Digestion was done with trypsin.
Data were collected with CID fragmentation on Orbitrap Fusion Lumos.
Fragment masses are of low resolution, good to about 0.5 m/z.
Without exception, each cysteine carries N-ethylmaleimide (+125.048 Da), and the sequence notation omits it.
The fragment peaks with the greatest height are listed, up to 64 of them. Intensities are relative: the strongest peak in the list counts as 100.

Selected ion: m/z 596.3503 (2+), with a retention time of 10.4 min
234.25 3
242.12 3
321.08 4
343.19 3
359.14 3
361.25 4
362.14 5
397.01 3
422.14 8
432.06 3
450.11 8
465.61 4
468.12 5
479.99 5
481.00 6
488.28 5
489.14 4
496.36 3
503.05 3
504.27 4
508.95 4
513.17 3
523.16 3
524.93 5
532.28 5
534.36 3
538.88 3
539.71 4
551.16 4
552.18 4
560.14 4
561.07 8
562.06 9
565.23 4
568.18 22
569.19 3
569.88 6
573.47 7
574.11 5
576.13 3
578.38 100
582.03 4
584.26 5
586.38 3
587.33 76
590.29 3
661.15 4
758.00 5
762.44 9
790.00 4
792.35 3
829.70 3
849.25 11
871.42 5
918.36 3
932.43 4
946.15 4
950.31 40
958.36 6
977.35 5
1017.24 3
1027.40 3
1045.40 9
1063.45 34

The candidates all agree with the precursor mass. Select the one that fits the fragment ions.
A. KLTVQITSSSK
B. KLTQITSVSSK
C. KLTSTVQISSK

Option C, KLTSTVQISSK. Matches (b and y ions) = 15 for A, 15 for B and 17 for C.

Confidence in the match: 0.99
Peak annotations: 242.12 [b2]; 321.08 [y3]; 343.19 [b3]; 513.17 [b5-H2O]; 562.06 [y5]; 587.33 [parent-H2O++]; 661.15 [y6]; 762.44 [y7]; 849.25 [y8]; 871.42 [b8]; 950.31 [y9]; 958.36 [b9]; 1027.40 [b10-H2O]; 1045.40 [b10]; 1063.45 [y10]